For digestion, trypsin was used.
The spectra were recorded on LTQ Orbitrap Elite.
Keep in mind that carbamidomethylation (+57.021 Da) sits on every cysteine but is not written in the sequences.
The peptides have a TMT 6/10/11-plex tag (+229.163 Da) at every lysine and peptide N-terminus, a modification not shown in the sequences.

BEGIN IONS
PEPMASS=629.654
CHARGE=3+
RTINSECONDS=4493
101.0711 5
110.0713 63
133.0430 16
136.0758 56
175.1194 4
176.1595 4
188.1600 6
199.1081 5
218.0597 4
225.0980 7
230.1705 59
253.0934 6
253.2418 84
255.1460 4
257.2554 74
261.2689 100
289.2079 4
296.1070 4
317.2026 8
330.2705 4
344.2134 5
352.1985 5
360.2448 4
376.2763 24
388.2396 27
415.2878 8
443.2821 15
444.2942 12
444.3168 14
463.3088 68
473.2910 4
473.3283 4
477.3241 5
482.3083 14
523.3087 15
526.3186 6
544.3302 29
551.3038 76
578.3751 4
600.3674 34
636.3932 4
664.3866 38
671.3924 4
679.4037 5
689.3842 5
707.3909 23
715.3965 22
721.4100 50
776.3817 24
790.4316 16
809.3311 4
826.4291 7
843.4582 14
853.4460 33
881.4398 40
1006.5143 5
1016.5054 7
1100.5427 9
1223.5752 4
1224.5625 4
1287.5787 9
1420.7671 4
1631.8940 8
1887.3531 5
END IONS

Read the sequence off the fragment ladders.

For precursor m/z 629.654 and charge 3+: neutral mass 1885.940 Da.

y ladder from the C-terminus, baseline water + proton = 19.018:
y1 376.2763: +357.2585 = K(+229.16)
y2 463.3088: +87.0325 = S
y3 600.3674: +137.0586 = H
y4 715.3965: +115.0291 = D
y5 843.4582: +128.0617 = Q
y6 1006.5143: +163.0561 = Y
y8 1223.5752: +217.0609 = a gap, perhaps C(+57.02) + G
Subtract the last y ion from the whole peptide (MH+): 663.37 = a stretch that the mass alone does not identify

b series, read from the N-terminus, starting from a proton (1.007):
b1 317.2026: +316.1953 = S with the terminal +229.16
b2 388.2396: +71.0370 = A
b3 551.3038: +163.0642 = Y
b4 664.3866: +113.0828 = L/I
b5 721.4100: +57.0234 = G
b6 881.4398: +160.0298 = C(+57.02)
b? 1287.5787: +406.1389 = a stretch that the mass alone does not identify
What is left from the last b ion to MH+ less water: 581.36 = a stretch that the mass alone does not identify

The peptide that matches is SAYIGCYQDHSK, with a calculated mass of 1885.940 Da. The masses do not tell L from I, so that choice is not read from the ladders.

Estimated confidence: confident
Identified fragments: y1 = 376.2763, y2 = 463.3088, y3 = 600.3674, y4 = 715.3965, y5 = 843.4582, y6 = 1006.5143, y8 = 1223.5752, b1 = 317.2026, b2 = 388.2396, b3 = 551.3038, b4 = 664.3866, b5 = 721.4100, b6 = 881.4398, b9 = 1287.5787, y5-NH3 = 826.4291, a1 = 289.2079, a2 = 360.2448, a3 = 523.3087, a4 = 636.3932, a6 = 853.4460, internal GC = 218.0597, internal HS = 225.0980, internal DH = 253.0934, immonium Q = 101.0711, immonium H = 110.0713, immonium C(cam) = 133.0430, immonium Y = 136.0758, tag ion = 230.1705